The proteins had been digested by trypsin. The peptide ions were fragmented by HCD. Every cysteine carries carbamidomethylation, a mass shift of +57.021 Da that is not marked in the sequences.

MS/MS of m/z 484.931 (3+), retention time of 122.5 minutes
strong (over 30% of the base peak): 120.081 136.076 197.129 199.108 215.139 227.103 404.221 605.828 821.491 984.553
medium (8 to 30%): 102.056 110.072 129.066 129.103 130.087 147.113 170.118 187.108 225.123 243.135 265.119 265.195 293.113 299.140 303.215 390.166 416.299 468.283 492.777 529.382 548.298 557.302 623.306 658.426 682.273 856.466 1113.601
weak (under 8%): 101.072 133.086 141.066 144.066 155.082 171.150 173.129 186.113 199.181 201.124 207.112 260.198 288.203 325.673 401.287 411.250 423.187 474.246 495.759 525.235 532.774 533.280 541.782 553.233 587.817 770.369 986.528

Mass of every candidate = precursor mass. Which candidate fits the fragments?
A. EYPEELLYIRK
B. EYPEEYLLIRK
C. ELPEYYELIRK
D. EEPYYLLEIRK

C
Count the b and y ions that match: 5 for A, 7 for B, 14 for C and 5 for D.

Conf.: 99%
Fragment assignments:
| m/z | ion |
|---|---|
| 147.113 | y1 |
| 303.215 | y2 |
| 416.299 | y3 |
| 529.382 | y4 |
| 265.195 | y4^2 |
| 658.426 | y5 |
| 821.491 | y6 |
| 411.250 | y6^2 |
| 984.553 | y7 |
| 492.777 | y7^2 |
| 1113.601 | y8 |
| 557.302 | y8^2 |
| 605.828 | y9^2 |
| 404.221 | y9^3 |
| 243.135 | b2 |
| 129.103 | y1-18 |
| 130.087 | y1-17 |
| 548.298 | y8-18^2 |
| 225.123 | b2-18 |
| 102.056 | a1 |
| 215.139 | a2 |
| 199.108 | int(PE-28) |
| 227.103 | int(PE) |
| 265.119 | int(EY-28) |
| 293.113 | int(EY) |
| 390.166 | int(PEY) |
| 553.233 | int(PEYY) |
| 682.273 | int(PEYYE) |
| 136.076 | Imm-Y |